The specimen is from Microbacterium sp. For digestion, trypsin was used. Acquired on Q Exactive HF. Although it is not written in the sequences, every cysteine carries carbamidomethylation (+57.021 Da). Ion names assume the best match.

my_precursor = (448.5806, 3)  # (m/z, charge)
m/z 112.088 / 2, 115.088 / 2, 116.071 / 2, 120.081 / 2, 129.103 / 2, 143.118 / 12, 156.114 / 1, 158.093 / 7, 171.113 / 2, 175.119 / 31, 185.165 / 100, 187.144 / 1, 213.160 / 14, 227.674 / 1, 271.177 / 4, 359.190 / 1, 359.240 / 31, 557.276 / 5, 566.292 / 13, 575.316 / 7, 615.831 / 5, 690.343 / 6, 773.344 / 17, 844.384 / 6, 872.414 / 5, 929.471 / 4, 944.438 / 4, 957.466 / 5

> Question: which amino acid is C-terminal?
Arginine, symbol R.

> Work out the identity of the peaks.
* 185.165 = a(2)
* 359.240 = y(3)
* 175.119 = y(1)
* 213.160 = b(2)
* 566.292 = y(10) 2+
* 143.118 = internal GL-CO
* 158.093 = y(1)-NH3
* 575.316 = y(5)
* 690.343 = y(6)
* 615.831 = y(11) 2+
* 944.438 = y(8)-NH3
* 271.177 = y(2)-NH3
* 171.113 = internal GL
* 112.088 = R-NH3 immonium

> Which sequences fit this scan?
1) LVGLDRDTDALR | very strong

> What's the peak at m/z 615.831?
m/z 615.831: y(11) 2+, the last 11 residues (VGLDRDTDALR), charge 2+.